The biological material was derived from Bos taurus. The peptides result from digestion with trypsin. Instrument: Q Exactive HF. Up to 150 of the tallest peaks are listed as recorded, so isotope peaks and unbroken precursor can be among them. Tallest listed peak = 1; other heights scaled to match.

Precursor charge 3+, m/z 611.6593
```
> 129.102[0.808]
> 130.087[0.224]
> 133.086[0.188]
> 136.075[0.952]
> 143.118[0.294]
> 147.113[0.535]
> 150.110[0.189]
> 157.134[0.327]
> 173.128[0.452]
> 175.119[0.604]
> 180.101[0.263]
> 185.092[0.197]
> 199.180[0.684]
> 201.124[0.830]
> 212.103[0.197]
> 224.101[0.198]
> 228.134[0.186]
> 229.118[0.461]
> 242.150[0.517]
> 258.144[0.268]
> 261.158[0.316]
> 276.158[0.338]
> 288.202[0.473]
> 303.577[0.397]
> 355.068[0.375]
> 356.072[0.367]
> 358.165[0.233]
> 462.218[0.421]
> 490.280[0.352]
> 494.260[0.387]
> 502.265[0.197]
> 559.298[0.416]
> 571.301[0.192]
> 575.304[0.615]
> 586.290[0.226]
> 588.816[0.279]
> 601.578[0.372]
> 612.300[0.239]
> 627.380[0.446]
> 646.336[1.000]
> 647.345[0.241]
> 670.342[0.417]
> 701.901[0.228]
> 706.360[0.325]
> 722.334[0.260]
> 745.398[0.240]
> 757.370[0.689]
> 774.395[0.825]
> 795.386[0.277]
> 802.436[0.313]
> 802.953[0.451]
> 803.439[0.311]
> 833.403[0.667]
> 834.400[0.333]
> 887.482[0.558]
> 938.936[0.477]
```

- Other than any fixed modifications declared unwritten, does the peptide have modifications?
  No reportable modification.

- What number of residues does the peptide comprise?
  The peptide is 16 residues long.

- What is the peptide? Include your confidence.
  {"IQEEVAYLIQAIGEEK": 0.99}

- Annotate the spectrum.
  y1-H2O at 129.102 | y1-NH3 at 130.087 | immonium Y at 136.075 | y1 at 147.113 | b2 at 242.150 | y2-H2O at 258.144 | y2 at 276.158 | y4 at 462.218 | y5 at 575.304 | y6 at 646.336 | y6 M+1 at 647.345 | b6 at 670.342 | y7-NH3 at 757.370 | y7 at 774.395 | b7 at 833.403 | b7 M+1 at 834.400 | y8 at 887.482

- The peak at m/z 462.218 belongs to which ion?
  At m/z 462.218: y4, corresponding to the last 4 residues (GEEK), charge 1+.

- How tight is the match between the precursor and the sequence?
  Against the calculated m/z of 611.6595, the error is -0.4 ppm.

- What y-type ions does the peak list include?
  y1, y2, y4, y5, y6, y7 and y8.

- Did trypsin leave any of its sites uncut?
  No missed sites.